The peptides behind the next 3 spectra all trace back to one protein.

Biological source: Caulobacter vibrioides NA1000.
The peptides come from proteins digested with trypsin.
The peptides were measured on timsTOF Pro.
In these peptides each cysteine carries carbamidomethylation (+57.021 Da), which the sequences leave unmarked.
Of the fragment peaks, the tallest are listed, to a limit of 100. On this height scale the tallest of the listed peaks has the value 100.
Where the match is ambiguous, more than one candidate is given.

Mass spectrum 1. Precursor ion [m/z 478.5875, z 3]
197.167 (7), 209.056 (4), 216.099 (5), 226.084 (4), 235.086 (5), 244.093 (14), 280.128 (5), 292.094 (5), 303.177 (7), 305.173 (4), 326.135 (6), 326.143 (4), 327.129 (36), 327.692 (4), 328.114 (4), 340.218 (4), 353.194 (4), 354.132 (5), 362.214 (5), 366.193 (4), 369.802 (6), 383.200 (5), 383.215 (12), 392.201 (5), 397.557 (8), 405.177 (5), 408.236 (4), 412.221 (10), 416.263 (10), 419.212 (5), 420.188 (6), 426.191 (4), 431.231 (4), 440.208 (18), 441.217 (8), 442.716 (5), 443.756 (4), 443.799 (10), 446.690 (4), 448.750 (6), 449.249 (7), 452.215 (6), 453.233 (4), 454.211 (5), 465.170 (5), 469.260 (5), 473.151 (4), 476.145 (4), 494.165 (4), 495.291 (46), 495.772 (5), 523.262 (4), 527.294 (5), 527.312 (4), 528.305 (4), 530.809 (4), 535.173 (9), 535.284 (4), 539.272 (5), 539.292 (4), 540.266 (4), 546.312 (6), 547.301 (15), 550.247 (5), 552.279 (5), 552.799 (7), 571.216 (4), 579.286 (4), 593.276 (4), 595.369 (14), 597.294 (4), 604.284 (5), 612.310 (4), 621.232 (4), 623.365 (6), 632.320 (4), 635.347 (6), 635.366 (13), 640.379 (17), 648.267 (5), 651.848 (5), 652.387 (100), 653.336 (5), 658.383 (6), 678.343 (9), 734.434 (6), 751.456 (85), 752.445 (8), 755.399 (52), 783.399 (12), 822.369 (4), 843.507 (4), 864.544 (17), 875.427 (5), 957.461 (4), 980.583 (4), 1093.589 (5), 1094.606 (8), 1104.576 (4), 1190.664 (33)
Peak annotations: 383.215 is y3+ +HAR; 595.369 is y5+ +VL; 652.387 is y6+ +G; 751.456 is y7+ +V; 864.544 is y8+ +I; 1190.664 is y11+ +PDN; 397.557 is y11+++; 244.093 is b2+ +DQ; 366.193 is y3-NH3+; 635.366 is y6-NH3+; 734.434 is y7-NH3+; 226.084 is b2-H2O+; 822.369 is b8-NH3+; 216.099 is a2+; 327.129 is int. PDN
Rank 1: DQPDNIVGVLHAR
Estimated confidence: very high

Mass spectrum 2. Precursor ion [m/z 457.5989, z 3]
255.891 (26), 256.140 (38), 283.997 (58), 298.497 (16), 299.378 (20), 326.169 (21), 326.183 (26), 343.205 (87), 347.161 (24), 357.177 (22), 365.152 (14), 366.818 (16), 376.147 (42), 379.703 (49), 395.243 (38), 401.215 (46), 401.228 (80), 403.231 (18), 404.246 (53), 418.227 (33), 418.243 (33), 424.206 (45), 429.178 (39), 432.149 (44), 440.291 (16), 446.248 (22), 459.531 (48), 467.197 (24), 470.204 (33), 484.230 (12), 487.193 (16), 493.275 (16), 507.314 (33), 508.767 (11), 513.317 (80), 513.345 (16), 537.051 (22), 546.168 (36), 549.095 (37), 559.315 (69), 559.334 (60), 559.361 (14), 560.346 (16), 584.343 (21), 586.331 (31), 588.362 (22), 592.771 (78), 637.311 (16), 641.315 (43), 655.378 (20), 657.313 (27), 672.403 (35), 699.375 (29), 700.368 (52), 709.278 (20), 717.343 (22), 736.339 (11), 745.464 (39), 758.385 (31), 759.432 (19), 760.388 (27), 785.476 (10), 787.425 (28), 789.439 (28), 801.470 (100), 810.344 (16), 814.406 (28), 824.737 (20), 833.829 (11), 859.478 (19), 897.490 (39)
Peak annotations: 343.205 is y3+ +PAR; 513.317 is y5+ +GL; 584.343 is y6+ +A; 699.375 is y7+ +D; 446.248 is b4+; 559.334 is b5+ +L; 672.403 is b6+ +L; 787.425 is b7+ +D; 326.183 is y3-NH3+; 655.378 is b6-NH3+; 897.490 is b9-H2O+; 418.243 is a4+; 759.432 is a7+
Rank 1: KSMVLLDAGLPAR
Estimated confidence: very high

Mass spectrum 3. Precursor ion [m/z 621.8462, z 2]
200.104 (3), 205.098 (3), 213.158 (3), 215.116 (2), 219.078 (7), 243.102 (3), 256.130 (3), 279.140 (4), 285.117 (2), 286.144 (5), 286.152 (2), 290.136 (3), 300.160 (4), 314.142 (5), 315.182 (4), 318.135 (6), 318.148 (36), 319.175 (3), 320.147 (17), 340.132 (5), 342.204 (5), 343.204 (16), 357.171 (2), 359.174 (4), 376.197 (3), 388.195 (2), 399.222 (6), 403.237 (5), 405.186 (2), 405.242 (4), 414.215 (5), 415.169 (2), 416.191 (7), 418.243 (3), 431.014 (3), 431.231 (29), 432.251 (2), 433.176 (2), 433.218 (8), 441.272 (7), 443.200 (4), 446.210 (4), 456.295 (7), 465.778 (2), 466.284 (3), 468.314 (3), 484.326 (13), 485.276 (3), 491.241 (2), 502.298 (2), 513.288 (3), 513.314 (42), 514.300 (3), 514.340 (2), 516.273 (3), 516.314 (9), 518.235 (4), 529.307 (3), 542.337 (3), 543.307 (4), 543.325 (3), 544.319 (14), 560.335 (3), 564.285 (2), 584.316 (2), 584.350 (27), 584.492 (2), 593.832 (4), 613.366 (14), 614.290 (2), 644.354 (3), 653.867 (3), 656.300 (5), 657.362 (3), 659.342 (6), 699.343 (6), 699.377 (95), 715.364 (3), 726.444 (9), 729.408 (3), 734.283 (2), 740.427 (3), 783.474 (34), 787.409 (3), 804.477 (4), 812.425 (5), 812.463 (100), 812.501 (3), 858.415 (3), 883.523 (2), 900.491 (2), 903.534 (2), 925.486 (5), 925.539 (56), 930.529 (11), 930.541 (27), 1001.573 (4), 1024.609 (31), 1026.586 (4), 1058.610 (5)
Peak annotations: 343.204 is y3+ +PAR; 456.295 is y4+ +L; 513.314 is y5+ +G; 584.350 is y6+ +A; 699.377 is y7+ +D; 812.463 is y8+ +L; 925.539 is y9+ +L; 1024.609 is y10+ +V; 219.078 is b2+ +SM; 318.148 is b3+ +V; 431.231 is b4+ +L; 544.319 is b5+ +L; 659.342 is b6+ +D; 787.409 is b8+ +AG; 900.491 is b9+ +L; 403.237 is a4+; 213.158 is int. VL; 342.204 is int. LLD; 441.272 is int. VLLD
Rank 1: SMVLLDAGLPAR
Estimated confidence: very high
Likely also present: GGAGAFGLEPLVR (2+), giving 314.142 is b5+; 484.326 is y4+; 518.235 is b7+; 613.366 is y5+; 783.474 is y7+; 930.541 is y8+; 1001.573 is y9+

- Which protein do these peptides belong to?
  Magnesium and cobalt efflux protein corB (CCNA_03112, A0A0H3CDZ1).

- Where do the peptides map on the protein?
  KSMVLLDAGLPAR (214-226), SMVLLDAGLPAR (215-226), DQPDNIVGVLHAR (245-257).

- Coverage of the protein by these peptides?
  Of 428 residues, they cover 26 (6%).